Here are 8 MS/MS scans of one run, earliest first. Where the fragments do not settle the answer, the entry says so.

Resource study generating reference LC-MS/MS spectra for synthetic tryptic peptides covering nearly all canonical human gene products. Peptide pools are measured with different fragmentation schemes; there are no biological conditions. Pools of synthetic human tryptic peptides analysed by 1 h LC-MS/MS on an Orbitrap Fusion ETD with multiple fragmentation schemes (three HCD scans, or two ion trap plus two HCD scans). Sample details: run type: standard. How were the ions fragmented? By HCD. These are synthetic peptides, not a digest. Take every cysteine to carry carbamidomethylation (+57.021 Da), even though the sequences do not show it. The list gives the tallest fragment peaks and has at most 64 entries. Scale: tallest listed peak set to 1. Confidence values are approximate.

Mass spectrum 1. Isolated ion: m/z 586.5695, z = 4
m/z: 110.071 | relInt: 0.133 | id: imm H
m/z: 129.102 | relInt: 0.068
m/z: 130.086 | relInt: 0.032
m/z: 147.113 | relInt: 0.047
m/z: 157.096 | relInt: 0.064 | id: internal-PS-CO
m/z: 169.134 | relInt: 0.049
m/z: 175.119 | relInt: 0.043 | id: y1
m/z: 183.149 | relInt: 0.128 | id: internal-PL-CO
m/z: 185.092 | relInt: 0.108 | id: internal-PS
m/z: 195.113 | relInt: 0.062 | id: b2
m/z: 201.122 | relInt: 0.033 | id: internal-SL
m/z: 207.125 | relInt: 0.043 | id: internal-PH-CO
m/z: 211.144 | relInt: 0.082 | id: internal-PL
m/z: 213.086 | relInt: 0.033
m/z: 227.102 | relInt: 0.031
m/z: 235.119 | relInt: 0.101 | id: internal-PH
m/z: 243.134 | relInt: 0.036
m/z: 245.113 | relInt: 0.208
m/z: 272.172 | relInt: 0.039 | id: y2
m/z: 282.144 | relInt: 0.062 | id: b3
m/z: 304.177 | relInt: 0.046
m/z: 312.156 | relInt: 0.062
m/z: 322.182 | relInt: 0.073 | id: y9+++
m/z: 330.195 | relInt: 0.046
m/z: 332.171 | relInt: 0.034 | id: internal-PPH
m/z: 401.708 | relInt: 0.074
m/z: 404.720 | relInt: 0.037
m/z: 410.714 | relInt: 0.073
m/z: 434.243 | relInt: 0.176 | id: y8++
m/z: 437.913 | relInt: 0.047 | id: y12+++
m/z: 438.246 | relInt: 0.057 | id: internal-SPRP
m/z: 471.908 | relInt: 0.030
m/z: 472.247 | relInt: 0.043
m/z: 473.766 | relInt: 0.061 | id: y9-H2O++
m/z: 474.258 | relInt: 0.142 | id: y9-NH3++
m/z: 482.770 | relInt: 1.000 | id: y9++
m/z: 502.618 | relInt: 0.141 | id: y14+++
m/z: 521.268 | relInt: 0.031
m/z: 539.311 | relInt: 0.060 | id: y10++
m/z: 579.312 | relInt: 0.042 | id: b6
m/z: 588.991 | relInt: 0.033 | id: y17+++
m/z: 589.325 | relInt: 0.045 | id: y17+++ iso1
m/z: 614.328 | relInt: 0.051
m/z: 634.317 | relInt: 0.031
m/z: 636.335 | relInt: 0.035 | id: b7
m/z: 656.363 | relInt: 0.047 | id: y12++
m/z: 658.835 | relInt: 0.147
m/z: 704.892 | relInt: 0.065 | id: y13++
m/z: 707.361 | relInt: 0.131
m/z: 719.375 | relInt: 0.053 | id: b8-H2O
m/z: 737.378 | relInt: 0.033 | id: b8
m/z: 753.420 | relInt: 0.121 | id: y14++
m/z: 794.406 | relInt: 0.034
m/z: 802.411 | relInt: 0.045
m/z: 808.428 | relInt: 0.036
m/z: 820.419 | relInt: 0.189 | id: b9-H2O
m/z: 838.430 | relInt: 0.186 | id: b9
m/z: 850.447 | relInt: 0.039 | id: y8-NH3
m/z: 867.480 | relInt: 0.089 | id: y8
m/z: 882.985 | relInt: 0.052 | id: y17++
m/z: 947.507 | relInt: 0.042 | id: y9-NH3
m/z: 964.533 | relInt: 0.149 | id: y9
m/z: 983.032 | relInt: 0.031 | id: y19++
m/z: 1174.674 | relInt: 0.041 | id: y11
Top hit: PPSPSLGTTPPHPLPPTGSPRPR
Certainty: 99%
Formula: C105H167N31O30
Order taken from the database: S5-L6, P16-R21

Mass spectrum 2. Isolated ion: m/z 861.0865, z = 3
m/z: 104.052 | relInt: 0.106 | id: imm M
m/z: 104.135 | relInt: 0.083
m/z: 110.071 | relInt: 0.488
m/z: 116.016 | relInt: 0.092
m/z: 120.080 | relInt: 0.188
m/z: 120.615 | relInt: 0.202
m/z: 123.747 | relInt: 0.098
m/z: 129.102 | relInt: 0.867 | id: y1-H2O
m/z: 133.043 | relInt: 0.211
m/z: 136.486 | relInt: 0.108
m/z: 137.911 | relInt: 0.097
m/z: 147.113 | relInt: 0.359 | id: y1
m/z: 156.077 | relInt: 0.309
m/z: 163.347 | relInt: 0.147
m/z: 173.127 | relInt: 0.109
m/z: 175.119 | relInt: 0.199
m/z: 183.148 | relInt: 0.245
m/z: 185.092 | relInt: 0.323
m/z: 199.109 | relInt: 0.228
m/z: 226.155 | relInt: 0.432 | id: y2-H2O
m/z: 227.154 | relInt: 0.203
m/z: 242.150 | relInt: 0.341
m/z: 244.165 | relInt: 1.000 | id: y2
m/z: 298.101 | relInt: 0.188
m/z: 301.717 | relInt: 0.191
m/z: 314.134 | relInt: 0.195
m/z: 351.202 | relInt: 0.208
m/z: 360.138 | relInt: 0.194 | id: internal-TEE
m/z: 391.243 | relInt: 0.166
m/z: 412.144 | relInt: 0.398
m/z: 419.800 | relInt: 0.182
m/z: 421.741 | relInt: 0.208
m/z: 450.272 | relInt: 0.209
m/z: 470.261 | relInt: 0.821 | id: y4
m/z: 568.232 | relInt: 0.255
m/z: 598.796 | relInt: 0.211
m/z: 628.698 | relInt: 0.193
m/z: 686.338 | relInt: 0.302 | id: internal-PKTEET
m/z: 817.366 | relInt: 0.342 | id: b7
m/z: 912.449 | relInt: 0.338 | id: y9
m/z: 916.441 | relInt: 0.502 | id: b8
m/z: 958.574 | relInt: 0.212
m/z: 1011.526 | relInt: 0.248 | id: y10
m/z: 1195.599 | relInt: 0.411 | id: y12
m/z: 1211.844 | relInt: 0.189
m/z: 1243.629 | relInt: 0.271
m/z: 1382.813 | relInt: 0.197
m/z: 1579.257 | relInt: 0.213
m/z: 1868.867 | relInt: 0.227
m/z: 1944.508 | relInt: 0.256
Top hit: MPKTEETVLQNDPSVAENGAPEPK
Certainty: 90%
Formula: C109H177N29O41S
Order taken from the database: M1-T7, L9-D12, P13-S14, A16-A20, P21-E22

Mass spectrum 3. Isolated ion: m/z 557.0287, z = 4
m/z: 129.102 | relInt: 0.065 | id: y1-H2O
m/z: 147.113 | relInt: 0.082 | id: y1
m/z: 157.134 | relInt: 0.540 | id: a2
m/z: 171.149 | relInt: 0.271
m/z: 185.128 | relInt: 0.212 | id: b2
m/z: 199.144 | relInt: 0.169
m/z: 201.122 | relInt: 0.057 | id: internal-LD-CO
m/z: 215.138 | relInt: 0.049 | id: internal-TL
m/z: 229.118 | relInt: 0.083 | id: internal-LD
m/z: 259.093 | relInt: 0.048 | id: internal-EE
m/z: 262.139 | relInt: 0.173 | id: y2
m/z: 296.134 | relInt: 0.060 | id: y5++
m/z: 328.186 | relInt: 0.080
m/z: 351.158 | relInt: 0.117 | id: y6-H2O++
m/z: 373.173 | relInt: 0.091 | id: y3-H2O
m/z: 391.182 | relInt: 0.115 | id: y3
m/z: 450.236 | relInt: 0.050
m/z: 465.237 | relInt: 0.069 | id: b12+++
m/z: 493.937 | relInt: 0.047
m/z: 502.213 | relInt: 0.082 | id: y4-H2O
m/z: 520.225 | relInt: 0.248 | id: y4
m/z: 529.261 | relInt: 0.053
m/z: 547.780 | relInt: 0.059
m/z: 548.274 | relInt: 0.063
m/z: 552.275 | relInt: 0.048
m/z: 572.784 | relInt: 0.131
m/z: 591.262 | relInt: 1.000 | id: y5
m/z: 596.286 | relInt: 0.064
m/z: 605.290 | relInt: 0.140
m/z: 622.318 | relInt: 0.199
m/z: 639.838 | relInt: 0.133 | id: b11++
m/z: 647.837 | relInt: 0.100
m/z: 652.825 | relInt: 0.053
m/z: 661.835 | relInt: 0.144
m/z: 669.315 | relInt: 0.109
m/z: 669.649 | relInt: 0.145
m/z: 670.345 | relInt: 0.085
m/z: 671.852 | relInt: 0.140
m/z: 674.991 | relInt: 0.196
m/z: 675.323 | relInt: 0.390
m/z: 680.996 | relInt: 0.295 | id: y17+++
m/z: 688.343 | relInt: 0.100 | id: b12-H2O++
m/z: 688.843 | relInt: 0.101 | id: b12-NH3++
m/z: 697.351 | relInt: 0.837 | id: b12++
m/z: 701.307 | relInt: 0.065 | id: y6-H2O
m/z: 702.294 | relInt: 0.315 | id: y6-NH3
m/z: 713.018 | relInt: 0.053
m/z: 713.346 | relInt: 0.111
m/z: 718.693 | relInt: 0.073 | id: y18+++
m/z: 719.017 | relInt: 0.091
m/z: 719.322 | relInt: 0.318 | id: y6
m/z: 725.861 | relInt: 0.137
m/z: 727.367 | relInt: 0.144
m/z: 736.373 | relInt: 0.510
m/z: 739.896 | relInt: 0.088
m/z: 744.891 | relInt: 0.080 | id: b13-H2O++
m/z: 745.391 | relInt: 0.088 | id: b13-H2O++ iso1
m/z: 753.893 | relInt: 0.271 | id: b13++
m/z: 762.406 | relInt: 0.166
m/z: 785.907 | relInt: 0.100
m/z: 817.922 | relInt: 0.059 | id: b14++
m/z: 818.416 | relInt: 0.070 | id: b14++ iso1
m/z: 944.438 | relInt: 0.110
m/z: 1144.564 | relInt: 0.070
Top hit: ALEELHQKTLDDLQAEEDK
Certainty: 99%
Formula: C94H153N25O37
Order taken from the database: E3-D11

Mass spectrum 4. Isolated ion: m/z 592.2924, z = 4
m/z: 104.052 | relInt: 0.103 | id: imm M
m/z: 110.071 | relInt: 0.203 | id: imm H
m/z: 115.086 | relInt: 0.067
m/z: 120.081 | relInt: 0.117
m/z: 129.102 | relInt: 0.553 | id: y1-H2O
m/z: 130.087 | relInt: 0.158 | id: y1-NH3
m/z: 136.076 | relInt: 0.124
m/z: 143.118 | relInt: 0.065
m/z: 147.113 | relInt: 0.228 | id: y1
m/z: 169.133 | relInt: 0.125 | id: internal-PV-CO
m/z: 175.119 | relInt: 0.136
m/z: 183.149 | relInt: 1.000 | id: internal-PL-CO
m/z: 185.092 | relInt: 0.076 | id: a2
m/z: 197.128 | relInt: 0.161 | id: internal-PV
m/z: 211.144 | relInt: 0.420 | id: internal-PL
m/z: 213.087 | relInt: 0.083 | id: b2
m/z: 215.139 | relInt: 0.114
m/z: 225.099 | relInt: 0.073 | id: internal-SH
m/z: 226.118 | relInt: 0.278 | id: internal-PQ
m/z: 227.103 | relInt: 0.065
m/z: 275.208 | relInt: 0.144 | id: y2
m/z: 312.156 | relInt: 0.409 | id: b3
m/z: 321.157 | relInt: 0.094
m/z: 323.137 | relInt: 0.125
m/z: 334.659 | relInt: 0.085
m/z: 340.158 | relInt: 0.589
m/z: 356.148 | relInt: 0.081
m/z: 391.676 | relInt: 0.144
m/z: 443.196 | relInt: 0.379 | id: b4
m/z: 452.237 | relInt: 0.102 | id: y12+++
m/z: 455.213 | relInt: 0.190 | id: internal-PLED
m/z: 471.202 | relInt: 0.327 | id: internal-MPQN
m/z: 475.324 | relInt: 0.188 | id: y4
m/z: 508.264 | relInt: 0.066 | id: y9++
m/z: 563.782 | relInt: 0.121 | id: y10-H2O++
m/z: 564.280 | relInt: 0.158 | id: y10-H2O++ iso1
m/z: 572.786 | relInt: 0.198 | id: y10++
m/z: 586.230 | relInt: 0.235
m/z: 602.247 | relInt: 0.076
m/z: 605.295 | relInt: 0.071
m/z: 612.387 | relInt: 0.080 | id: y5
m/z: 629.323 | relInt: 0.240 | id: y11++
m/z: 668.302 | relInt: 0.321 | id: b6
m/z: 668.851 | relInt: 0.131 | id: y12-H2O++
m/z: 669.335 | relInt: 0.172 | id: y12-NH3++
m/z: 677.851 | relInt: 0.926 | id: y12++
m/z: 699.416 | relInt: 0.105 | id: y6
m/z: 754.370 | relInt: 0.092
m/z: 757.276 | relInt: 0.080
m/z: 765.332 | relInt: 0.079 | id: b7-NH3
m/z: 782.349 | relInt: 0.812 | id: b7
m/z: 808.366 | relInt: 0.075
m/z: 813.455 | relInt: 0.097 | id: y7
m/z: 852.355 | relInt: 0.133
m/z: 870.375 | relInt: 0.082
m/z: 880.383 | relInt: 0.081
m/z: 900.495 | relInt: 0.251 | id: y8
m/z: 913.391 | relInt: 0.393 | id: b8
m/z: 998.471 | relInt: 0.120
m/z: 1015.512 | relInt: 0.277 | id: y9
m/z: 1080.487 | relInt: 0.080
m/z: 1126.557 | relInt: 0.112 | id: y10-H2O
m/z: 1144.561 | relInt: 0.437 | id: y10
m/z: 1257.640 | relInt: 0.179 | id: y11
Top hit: DPVMPQNMVPLEDSNSHSLKK
Certainty: 80%
Competing matches: PDVMPQNMVPLEDSNSHSLKK, 20%
The order of two neighbouring residues is in doubt.

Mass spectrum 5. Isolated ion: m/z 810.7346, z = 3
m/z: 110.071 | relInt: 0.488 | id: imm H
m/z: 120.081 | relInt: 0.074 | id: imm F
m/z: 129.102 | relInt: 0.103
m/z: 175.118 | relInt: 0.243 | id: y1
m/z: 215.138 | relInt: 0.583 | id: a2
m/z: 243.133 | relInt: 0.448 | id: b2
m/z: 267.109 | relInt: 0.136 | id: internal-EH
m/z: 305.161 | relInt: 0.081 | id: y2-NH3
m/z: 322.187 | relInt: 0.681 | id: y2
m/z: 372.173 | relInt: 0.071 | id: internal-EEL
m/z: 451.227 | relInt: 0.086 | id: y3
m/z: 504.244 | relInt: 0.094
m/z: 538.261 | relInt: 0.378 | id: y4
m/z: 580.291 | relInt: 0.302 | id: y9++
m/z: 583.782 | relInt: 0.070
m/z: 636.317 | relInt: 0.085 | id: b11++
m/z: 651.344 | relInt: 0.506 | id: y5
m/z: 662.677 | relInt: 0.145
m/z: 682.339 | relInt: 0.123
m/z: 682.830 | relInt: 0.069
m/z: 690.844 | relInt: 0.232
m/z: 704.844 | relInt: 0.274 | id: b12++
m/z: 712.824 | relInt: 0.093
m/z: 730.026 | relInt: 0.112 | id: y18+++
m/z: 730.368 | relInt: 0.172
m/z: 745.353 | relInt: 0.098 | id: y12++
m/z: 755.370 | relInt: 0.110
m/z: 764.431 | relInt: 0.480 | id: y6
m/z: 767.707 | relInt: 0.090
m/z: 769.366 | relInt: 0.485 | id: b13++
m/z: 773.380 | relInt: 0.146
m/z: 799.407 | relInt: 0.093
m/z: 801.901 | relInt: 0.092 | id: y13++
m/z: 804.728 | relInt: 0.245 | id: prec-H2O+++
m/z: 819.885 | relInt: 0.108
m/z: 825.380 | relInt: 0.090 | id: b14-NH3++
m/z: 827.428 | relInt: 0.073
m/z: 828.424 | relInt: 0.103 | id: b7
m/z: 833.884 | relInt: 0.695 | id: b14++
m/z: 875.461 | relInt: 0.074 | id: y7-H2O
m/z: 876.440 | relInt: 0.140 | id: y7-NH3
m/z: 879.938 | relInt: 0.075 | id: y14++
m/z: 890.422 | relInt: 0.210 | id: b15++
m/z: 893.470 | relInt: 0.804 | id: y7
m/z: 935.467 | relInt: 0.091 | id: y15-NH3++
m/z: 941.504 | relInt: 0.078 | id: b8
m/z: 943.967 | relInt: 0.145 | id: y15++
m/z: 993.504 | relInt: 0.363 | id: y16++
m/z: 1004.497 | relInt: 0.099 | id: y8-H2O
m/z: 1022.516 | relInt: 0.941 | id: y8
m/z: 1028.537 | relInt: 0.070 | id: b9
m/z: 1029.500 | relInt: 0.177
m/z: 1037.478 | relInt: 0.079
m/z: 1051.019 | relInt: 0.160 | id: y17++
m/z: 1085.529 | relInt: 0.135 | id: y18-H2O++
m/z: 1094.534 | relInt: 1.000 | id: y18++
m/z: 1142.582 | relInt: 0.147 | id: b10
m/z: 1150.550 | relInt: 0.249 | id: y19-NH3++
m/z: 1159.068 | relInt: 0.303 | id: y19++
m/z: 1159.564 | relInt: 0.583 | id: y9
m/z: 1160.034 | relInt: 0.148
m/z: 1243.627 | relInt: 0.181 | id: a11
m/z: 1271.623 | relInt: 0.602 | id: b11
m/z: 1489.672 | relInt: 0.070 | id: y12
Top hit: LESDVQRISNEHEELISEFR
Certainty: 99%
Formula: C103H164N30O38
Order taken from the database: none

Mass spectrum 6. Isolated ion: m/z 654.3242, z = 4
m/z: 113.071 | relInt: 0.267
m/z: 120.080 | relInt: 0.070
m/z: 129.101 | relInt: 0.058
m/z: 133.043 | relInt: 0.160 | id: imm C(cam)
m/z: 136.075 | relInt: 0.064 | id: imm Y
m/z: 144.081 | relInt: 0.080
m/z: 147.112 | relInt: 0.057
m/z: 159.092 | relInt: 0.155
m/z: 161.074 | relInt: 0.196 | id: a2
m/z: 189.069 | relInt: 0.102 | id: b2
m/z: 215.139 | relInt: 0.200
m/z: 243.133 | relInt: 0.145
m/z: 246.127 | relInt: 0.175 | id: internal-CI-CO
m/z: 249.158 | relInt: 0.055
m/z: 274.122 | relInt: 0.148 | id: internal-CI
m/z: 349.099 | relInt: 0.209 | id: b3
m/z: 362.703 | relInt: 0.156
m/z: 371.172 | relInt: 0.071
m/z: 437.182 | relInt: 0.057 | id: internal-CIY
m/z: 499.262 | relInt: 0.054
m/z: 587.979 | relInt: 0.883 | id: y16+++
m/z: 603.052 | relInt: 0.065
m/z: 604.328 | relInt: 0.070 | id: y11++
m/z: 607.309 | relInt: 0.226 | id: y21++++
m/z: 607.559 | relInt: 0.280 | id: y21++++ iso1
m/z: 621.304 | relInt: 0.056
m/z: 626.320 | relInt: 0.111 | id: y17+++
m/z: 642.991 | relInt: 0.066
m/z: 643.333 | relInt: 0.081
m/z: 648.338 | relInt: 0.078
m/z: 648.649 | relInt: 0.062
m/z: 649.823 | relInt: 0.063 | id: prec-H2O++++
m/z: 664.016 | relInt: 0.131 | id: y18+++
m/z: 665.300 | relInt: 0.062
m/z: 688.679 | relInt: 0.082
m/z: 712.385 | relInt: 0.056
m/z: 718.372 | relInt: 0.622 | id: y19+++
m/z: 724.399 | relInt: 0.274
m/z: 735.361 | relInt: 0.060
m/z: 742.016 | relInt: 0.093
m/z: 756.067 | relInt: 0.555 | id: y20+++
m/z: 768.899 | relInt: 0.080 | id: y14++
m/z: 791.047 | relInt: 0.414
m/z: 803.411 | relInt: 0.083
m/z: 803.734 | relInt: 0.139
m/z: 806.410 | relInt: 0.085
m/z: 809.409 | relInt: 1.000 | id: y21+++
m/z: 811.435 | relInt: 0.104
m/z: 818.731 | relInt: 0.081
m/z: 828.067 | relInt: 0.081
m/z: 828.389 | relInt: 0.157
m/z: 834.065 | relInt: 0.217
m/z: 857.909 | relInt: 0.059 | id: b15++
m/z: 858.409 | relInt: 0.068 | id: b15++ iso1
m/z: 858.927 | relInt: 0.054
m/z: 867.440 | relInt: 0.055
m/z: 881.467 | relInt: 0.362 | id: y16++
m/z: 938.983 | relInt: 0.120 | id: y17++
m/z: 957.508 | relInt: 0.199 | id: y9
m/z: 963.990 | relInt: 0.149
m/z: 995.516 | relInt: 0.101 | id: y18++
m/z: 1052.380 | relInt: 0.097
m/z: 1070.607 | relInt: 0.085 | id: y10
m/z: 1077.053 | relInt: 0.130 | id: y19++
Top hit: GMCIYLDPKEAEHLGTSSSLHLR
Certainty: 99%
Formula: C112H180N32O36S2
Order taken from the database: G1-M2, P8-K9, E10-E12, T16-R23

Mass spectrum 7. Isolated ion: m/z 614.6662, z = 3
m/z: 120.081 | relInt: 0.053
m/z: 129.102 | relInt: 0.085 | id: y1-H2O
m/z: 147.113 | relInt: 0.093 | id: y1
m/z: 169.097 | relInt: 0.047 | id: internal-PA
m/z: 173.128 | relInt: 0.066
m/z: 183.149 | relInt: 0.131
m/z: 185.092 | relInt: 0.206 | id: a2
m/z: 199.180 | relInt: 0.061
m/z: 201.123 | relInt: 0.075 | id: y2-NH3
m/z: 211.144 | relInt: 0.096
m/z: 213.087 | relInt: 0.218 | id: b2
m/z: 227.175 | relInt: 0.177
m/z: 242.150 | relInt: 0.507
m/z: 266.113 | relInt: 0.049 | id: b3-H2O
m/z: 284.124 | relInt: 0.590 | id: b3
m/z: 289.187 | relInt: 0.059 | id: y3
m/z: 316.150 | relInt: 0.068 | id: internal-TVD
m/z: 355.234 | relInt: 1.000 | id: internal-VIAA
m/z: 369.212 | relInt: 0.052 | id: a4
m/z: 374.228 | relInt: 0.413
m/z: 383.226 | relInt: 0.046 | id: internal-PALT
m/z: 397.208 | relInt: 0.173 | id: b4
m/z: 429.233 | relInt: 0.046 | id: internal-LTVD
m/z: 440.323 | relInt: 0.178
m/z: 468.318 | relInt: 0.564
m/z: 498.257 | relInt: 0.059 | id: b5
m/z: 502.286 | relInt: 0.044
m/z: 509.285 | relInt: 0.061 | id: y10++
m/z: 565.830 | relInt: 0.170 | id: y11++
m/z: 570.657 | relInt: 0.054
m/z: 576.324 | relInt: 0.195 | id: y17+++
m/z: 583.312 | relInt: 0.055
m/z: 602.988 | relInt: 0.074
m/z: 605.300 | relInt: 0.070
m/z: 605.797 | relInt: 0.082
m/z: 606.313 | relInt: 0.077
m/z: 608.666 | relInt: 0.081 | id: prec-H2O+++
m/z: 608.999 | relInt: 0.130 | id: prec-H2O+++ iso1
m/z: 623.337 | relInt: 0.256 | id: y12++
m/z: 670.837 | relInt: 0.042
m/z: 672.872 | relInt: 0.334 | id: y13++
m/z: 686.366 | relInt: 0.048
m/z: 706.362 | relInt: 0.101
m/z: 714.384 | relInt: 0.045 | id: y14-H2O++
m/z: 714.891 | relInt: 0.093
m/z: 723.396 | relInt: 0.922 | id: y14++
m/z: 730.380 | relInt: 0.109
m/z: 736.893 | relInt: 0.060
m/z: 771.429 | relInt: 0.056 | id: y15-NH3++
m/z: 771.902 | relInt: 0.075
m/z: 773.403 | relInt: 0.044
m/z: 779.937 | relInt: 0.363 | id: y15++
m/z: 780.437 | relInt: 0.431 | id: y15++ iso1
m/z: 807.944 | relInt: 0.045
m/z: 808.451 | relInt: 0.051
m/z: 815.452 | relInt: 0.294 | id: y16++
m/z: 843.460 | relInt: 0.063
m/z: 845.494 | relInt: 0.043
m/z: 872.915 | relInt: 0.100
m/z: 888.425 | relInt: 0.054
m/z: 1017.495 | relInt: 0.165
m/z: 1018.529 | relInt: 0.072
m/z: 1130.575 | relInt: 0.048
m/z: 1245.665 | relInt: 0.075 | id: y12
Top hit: DPALTVDLGDSEKVIAAK
Certainty: 99%
Formula: C80H136N20O29
Order taken from the database: G9-I15

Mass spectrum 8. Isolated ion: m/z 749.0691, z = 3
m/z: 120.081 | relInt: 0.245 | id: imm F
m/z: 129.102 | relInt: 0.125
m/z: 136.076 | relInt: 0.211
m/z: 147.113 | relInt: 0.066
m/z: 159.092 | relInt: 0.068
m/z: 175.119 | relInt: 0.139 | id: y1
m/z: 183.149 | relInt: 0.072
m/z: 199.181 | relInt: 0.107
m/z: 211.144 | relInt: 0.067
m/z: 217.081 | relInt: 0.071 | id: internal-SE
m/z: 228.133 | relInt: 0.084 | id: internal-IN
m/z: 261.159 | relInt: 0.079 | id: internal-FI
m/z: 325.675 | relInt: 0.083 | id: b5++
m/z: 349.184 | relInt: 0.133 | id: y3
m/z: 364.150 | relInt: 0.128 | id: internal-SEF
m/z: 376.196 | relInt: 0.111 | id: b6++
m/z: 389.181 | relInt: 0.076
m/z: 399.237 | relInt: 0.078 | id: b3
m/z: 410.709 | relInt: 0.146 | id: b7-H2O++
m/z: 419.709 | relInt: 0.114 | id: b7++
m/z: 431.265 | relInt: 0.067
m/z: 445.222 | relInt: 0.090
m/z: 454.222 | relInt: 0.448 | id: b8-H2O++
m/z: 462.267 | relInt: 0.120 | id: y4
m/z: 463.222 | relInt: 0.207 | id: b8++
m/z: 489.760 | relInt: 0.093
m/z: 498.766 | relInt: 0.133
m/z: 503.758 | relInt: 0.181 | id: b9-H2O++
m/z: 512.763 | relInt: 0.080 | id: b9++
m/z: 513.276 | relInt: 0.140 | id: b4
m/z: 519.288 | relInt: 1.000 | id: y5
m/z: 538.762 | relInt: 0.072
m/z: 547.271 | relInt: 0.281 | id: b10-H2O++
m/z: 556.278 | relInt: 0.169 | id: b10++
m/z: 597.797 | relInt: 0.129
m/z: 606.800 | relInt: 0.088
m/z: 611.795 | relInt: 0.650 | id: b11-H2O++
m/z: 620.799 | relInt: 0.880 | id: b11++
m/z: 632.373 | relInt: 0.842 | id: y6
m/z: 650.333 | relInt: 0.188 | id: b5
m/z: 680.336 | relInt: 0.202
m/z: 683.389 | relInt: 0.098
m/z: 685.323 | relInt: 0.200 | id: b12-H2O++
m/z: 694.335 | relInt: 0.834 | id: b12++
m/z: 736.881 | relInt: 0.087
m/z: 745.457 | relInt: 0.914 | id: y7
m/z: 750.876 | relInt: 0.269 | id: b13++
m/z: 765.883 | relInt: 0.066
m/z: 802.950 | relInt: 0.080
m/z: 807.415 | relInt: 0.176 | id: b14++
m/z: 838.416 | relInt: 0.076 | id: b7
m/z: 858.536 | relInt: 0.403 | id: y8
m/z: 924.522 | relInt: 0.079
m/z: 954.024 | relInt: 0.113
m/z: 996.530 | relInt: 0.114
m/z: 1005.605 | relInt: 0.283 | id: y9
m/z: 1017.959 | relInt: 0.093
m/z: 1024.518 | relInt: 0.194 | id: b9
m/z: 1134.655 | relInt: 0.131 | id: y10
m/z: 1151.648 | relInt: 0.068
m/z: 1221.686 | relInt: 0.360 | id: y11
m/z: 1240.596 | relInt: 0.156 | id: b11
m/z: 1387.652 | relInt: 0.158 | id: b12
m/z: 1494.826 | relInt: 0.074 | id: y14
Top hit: ERINHTSSVSEFILLGLSSR
Certainty: 99%
Formula: C97H161N29O32
Order taken from the database: E1-I3